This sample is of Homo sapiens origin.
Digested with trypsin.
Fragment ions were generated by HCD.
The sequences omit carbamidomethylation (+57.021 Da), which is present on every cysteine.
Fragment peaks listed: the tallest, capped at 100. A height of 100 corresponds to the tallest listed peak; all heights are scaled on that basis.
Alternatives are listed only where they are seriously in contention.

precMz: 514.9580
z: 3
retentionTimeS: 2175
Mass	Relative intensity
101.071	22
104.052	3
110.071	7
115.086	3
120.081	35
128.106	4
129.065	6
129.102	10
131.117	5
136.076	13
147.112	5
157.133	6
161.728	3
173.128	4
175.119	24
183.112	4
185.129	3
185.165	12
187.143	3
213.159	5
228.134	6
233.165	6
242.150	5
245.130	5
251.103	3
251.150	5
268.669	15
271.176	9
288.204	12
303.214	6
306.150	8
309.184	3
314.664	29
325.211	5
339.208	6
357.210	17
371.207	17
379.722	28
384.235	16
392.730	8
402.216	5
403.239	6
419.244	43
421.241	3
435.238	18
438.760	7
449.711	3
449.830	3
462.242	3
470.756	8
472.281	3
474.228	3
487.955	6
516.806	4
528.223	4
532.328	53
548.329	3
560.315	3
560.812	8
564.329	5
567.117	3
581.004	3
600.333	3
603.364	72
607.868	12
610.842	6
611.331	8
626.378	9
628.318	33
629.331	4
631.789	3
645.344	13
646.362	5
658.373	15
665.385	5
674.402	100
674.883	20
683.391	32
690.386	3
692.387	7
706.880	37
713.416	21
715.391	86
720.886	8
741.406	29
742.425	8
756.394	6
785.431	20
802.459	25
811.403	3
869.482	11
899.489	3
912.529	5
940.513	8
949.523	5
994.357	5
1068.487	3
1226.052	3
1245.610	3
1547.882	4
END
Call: INRPM(+15.99)LQAALMLR
Confidence in the match: 0.99
Modified residues: oxidation on M5 | Calculated monoisotopic mass: 1541.8534 Da | Precursor mass error: -0.8 ppm | Matched intensity: 63% | Cleavages seen: 11 of 12 | Organism: Homo sapiens | Order not fixed by the main ion series: P4-M5
Explained peaks:
175.119 y(1)
288.204 y(2)
419.244 y(3)
532.328 y(4)
603.364 y(5)
674.402 y(6)
802.459 y(7)
658.373 y(11)++
715.391 y(12)++
228.134 b(2)
384.235 b(3)
628.318 b(5)
314.664 b(5)++
741.406 b(6)
371.207 b(6)++
435.238 b(7)++
940.513 b(8)
470.756 b(8)++
271.176 y(2)-NH3
402.216 y(3)-NH3
785.431 y(7)-NH3
683.391 y(12)-CH4SO++
706.880 y(12)-NH3++
564.329 b(5)-CH4SO
306.150 b(5)-NH3++
462.242 b(8)-NH3++
600.333 a(5)
713.416 a(6)
157.133 AL-CO internal
185.129 AL internal
242.150 LQ internal
245.130 LM internal
101.071 Q immonium
104.052 M immonium